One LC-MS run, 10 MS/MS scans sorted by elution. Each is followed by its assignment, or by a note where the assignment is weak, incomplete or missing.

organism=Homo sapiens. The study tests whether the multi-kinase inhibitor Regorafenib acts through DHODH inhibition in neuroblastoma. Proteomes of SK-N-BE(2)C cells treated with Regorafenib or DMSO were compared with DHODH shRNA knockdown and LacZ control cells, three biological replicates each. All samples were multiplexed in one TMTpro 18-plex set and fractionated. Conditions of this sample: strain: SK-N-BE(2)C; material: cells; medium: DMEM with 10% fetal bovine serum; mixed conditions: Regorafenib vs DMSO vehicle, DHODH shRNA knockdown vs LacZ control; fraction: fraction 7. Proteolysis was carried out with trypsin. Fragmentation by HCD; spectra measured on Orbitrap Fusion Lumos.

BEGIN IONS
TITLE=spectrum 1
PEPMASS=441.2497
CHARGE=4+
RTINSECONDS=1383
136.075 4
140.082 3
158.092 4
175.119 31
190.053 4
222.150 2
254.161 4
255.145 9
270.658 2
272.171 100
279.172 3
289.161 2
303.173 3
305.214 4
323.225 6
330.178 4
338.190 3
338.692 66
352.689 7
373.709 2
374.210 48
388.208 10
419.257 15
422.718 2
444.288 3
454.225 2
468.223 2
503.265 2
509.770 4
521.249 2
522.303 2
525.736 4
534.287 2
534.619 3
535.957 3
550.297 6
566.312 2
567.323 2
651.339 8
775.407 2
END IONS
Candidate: (tmtpro)-RPAQSVNR(me2)GGMTR
Confidence: speculative
Lower-ranked matches: none in contention
Observed mass: 1760.970 Da
Fragment ions: 175.119 [y1], 521.249 [y5], 503.265 [y9++], 651.339 [y12++], 158.092 [y1-NH3], 305.214 [tag ion]

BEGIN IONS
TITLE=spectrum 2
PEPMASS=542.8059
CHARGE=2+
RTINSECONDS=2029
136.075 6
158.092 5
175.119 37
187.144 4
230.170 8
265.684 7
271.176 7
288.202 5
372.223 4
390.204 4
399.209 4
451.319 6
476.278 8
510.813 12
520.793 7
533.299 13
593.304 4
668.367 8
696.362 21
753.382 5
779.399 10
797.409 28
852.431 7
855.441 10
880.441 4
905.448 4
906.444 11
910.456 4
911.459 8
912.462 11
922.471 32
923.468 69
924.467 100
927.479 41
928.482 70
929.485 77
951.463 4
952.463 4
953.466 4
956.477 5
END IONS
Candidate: (tmtpro)-GGGGYTIR
Confidence: firm
Lower-ranked matches: none in contention
Share of listed intensity explained: 22%
Cleavages seen: 5 of 7
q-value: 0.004
Observed mass: 1083.597 Da
Stretches of unproven order: G1-G3
Fragment ions: 175.119 [y1], 288.202 [y2], 476.278 [b3], 533.299 [b4], 696.362 [b5], 797.409 [b6], 158.092 [y1-NH3], 271.176 [y2-NH3], 372.223 [y3-NH3], 779.399 [b6-H2O], 668.367 [a5], 136.075 [Imm-Y]

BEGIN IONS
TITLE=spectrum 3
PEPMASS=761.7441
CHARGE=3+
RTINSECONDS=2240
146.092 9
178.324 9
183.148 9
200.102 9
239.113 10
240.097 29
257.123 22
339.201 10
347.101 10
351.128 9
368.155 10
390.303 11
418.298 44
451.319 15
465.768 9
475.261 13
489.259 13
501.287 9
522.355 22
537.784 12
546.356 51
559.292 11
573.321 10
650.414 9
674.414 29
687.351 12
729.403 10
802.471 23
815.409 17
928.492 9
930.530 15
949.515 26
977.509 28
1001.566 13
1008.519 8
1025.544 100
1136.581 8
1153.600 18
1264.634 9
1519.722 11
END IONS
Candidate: (tmtpro)-RYESHPVC(cam)ADLQAK(tmtpro) as its M+1 isotope
Confidence: good
Lower-ranked matches: none in contention
Share of listed intensity explained: 19%
Cleavages seen: 6 of 13
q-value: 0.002
From protein: MICOS complex subunit MIC19 (CHCHD3, Q9NX63)
Observed mass: 2282.210 Da (M+1 peak)
Stretches of unproven order: R1-H5, V7-D10
Fragment ions: 451.319 [y1], 522.355 [y2], 650.414 [y3], 977.509 [b5], 489.259 [b5++], 537.784 [b6++], 1519.722 [b10], 949.515 [a5]
Probably co-isolated: (tmtpro)-LQQQQAQQPLQQQQQR/3 at m/z 761.41, with 546.356 [b2], 559.292 [y4], 674.414 [b3], 687.351 [y5], 802.471 [b4], 815.409 [y6], 928.492 [y7], 930.530 [b5], 1001.566 [b6], 1025.544 [y8], 1153.600 [y9]

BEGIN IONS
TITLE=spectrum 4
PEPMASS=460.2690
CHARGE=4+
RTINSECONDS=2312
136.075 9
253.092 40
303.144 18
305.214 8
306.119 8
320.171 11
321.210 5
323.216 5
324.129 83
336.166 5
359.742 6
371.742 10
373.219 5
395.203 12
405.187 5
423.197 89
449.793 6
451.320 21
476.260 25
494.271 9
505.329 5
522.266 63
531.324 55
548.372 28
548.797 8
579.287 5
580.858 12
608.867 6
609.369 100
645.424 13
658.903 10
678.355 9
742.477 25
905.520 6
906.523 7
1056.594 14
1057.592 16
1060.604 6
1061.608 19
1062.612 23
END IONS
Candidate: DHAVVVGVYRPPPK(tmtpro)
Confidence: firm
Lower-ranked matches: none in contention
Share of listed intensity explained: 82%
Cleavages seen: 12 of 13
From protein: rRNA 2'-O-methyltransferase fibrillarin (FBL, P22087)
Observed mass: 1837.047 Da
Stretches of unproven order: D1-H2
Fragment ions: 451.320 [y1], 548.372 [y2], 645.424 [y3], 323.216 [y3++], 742.477 [y4], 371.742 [y4++], 449.793 [y5++], 531.324 [y6++], 580.858 [y7++], 609.369 [y8++], 658.903 [y9++], 253.092 [b2], 324.129 [b3], 423.197 [b4], 522.266 [b5], 678.355 [b7], 548.797 [b10++], 306.119 [b3-H2O], 405.187 [b4-H2O], 395.203 [a4], 494.271 [a5], 320.171 [YR internal], 476.260 [GVYR internal], 136.075 [Imm-Y], 305.214 [tag ion]

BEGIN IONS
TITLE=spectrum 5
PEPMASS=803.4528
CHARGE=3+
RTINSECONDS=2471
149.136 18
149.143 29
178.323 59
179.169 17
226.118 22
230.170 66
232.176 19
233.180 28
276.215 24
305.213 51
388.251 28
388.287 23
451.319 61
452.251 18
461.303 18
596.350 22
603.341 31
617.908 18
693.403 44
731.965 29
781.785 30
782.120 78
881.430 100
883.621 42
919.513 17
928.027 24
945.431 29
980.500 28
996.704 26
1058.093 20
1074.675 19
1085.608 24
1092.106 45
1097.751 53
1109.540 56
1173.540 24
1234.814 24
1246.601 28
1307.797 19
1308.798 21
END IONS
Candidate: (tmtpro)-M(ox)TNYDVEHTIK(tmtpro)K(tmtpro) as its M+1 isotope
Confidence: firm
Lower-ranked matches: none in contention
Share of listed intensity explained: 58%
Cleavages seen: 8 of 11
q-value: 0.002
From protein: Annexin A6 (ANXA6, P08133)
Observed mass: 2407.337 Da (M+1 peak)
Stretches of unproven order: N3-D5, V6-E7
Fragment ions: 451.319 [y1], 883.621 [y2], 996.704 [y3], 1097.751 [y4], 1234.814 [y5], 617.908 [y5++], 731.965 [y7++], 928.027 [y10++], 452.251 [b1], 945.431 [b5], 1173.540 [b7], 919.513 [y10-NH3++], 603.341 [b3-CH4SO], 881.430 [b5-CH4SO], 980.500 [b6-CH4SO], 1109.540 [b7-CH4SO], 1246.601 [b8-CH4SO], 781.785 [precursor-CH4SO+++], 305.213 [tag ion], 782.120 [precursor-CH4SO+++ M+1]

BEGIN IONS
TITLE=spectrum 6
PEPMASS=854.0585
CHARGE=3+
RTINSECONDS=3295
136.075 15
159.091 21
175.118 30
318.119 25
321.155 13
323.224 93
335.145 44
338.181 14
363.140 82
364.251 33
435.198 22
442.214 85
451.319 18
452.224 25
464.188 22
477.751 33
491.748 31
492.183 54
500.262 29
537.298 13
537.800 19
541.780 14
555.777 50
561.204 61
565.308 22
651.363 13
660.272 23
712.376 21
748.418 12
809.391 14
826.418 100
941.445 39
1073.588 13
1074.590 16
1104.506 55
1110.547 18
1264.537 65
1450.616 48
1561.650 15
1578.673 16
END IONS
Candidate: (tmtpro)-Q(-nh3)NHESVQWC(cam)YDNFINYR
Confidence: tentative
Lower-ranked matches: (tmtpro)-QN(-nh3)HESVQWC(cam)YDNFINYR [speculative]
Observed mass: 2559.154 Da
Fragment ions under the best match: 175.118 [y1], 338.181 [y2], 452.224 [y3], 565.308 [y4], 712.376 [y5], 826.418 [y6], 941.445 [y7], 1104.506 [y8], 1264.537 [y9], 1450.616 [y10], 1578.673 [y11], 442.214 [b5++], 491.748 [b6++], 1110.547 [b7], 555.777 [b7++], 321.155 [y2-NH3], 435.198 [y3-NH3], 809.391 [y6-NH3], 1561.650 [y11-NH3], 136.075 [Imm-Y], 159.091 [Imm-W]

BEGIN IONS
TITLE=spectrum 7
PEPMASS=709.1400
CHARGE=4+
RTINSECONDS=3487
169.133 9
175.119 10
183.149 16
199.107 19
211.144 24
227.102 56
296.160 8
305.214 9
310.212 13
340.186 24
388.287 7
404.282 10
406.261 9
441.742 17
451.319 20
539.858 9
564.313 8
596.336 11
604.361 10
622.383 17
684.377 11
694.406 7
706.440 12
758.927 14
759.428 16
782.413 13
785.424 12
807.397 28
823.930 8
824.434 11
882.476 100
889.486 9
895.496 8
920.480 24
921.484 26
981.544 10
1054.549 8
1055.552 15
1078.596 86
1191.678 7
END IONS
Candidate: (tmtpro)-TPTLASTPIPPTPQAPSPAVDAEIR as its M+2 isotope
Confidence: speculative
Lower-ranked matches: none in contention
Observed mass: 2832.531 Da (M+2 peak)
Fragment ions: 175.119 [y1], 1054.549 [y10], 406.261 [b1], 604.361 [b3], 684.377 [y6-H2O], 305.214 [tag ion], 1055.552 [y10 M+1]

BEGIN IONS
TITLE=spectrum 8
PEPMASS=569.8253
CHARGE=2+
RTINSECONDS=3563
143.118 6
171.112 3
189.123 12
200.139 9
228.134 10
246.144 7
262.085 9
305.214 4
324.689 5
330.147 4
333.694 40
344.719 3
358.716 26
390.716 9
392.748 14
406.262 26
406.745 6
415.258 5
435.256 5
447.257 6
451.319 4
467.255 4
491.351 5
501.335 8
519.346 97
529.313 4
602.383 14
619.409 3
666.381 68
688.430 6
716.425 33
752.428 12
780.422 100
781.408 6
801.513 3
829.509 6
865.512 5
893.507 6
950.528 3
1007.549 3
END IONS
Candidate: (tmtpro)-TLM(ox)NLGGL
Confidence: firm
Lower-ranked matches: none in contention
Share of listed intensity explained: 72%
Cleavages seen: 7 of 7
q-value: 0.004
From protein: Transgelin-2 (TAGLN2, P37802)
Observed mass: 1137.636 Da
Stretches of unproven order: none
Fragment ions: 189.123 [y2], 246.144 [y3], 406.262 [b1], 519.346 [b2], 666.381 [b3], 780.422 [b4], 893.507 [b5], 950.528 [b6], 1007.549 [b7], 171.112 [y2-H2O], 228.134 [y3-H2O], 501.335 [b2-H2O], 602.383 [b3-CH4SO], 716.425 [b4-CH4SO], 829.509 [b5-CH4SO], 491.351 [a2], 752.428 [a4], 865.512 [a5], 262.085 [M(ox)N internal], 305.214 [tag ion]

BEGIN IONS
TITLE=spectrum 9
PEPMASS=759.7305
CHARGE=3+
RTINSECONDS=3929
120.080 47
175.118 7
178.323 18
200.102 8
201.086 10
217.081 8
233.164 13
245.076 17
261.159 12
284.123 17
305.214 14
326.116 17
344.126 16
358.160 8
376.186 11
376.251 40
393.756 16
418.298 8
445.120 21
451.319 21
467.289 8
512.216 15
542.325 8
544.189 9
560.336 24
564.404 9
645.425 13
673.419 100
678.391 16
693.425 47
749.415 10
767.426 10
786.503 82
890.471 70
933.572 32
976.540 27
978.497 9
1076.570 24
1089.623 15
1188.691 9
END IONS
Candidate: (tmtpro)-LDFSM(ox)AEALNQEFLATR as its M+1 isotope
Confidence: tentative
Lower-ranked matches: (tmtpro)-IPDHQRTSVPENHAQSR as its M+1 isotope [speculative]
Observed mass: 2276.170 Da (M+1 peak)
Fragment ions under the best match: 175.118 [y1], 978.497 [y8], 418.298 [b1], 767.426 [b4], 749.415 [b4-H2O], 120.080 [Imm-F], 305.214 [tag ion]

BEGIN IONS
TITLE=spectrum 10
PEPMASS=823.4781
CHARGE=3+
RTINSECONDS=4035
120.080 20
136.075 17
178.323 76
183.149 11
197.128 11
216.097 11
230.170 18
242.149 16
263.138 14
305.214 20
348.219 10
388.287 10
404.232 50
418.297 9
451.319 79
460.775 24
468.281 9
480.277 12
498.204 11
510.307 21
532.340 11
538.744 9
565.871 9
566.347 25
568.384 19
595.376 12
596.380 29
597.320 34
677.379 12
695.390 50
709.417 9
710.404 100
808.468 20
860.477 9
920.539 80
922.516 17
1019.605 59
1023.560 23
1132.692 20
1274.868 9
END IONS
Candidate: (tmtpro)-YELPLVIQALTNIEDK(tmtpro) as its M+1 isotope
Confidence: good
Lower-ranked matches: none in contention
Share of listed intensity explained: 59%
Cleavages seen: 12 of 15
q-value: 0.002
From protein: Sodium-coupled neutral amino acid symporter 2 (SLC38A2, Q96QD8)
Observed mass: 2467.412 Da (M+1 peak)
Stretches of unproven order: P4-L5, Q8-L10
Fragment ions: 451.319 [y1], 566.347 [y2], 695.390 [y3], 808.468 [y4], 922.516 [y5], 1023.560 [y6], 468.281 [b1], 597.320 [b2], 710.404 [b3], 920.539 [b5], 1019.605 [b6], 1132.692 [b7], 677.379 [y3-H2O], 216.097 [TN internal], 242.149 [IQ internal], 136.075 [Imm-Y], 305.214 [tag ion]